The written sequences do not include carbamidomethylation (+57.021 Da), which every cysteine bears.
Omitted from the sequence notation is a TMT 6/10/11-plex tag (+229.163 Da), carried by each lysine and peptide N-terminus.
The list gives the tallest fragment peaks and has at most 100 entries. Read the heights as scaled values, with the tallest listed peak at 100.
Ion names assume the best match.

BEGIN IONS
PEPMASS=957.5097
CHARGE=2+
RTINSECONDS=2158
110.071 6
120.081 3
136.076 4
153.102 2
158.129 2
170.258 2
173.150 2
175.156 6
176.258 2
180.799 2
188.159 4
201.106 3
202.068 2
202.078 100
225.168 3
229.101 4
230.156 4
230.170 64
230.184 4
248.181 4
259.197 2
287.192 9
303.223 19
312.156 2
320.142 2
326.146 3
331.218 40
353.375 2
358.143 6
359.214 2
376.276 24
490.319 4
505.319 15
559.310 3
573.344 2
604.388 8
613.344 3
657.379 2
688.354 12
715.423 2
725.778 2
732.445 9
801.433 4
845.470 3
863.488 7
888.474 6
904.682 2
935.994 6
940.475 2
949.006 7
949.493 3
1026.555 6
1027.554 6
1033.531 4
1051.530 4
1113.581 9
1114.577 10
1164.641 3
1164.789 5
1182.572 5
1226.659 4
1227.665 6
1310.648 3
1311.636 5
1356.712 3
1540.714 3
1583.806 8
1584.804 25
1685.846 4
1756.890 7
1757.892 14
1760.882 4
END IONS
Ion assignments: 376.276 is y(1) +K, 505.319 is y(2) +E, 604.388 is y(3) +V, 732.445 is y(4) +Q, 863.488 is y(5) +M, 1026.555 is y(6) +Y, 1113.581 is y(7) +S, 1226.659 is y(8) +L, 1583.806 is y(11) +PME, 331.218 is b(1) +T, 559.310 is b(3) +PM, 688.354 is b(4) +E, 801.433 is b(5) +L, 888.474 is b(6) +S, 1051.530 is b(7) +Y, 1182.572 is b(8) +M, 1310.648 is b(9) +Q, 715.423 is y(4)-NH3, 845.470 is y(5)-H2O, 1033.531 is b(7)-H2O, 303.223 is a(1), 949.006 is p-NH3++, 358.143 is int. PME, 136.076 is immonium Y, 230.170 is intact tag, 1027.554 is y(6) isotope, 1114.577 is y(7) isotope, 1227.665 is y(8) isotope
Best hit: TPMELSYMQVEK (99%)
Chemical formula: C79[13C]8H142N16[15N]2O25S2
Explained intensity: 52%
Residues whose order the peaks leave open: P2-M3

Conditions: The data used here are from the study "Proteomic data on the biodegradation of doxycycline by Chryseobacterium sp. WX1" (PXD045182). Organism: Chryseobacterium sp. P567. Sample conditions: strain: WX1; material: cells; time: 24 h; medium: doxycycline degradation medium. The digestion used trypsin. The mass spectrometer used was Orbitrap Exploris 480, with HCD as the fragmentation method.